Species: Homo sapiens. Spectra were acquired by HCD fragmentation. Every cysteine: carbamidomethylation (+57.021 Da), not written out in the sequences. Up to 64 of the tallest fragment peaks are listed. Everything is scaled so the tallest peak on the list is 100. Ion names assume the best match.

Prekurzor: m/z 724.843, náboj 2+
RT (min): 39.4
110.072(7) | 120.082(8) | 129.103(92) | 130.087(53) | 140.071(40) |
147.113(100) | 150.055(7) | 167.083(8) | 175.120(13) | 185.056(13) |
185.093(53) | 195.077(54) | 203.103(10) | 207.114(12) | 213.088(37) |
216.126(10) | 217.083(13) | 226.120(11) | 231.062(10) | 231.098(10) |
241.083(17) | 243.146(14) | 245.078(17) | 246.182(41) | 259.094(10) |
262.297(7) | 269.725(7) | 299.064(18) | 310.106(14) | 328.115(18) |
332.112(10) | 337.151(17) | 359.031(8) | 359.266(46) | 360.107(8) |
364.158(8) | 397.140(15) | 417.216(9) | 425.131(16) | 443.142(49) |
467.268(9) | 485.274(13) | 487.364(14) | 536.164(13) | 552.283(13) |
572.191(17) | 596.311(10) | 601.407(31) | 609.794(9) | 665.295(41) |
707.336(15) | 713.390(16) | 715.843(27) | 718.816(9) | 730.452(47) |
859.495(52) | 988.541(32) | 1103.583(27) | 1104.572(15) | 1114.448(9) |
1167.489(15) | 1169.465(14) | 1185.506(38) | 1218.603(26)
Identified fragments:
147.113,y1
246.182,y2
359.266,y3
487.364,y4
601.407,y5
730.452,y6
859.495,y7
988.541,y8
552.283,y9 2+
1218.603,y10
609.794,y10 2+
231.098,b2
129.103,y1-H2O
130.087,y1-NH3
213.088,b2-H2O
328.115,b3-H2O
443.142,b4-H2O
572.191,b5-H2O
1185.506,b10-H2O
203.103,a2
715.843,prec-H2O 2+
217.083,int(TD)
231.062,int(DD)
241.083,int(EE-H2O)
243.146,int(NK)
245.078,int(DE)
259.094,int(EE)
332.112,int(TDD)
360.107,int(DDE)
485.274,int(ENKL)
Candidate: ETDDEEENKLVK
Assignment confidence: 99%
Matched intensity: 61%
Backbone bonds with an ion: 10 of 11
Protein match: Septin-7 (SEPTIN7, Q16181)
Location: 227-238
Organism: Homo sapiens
Neutral mass: 1447.671 Da
Residues the ladder does not order: E1-T2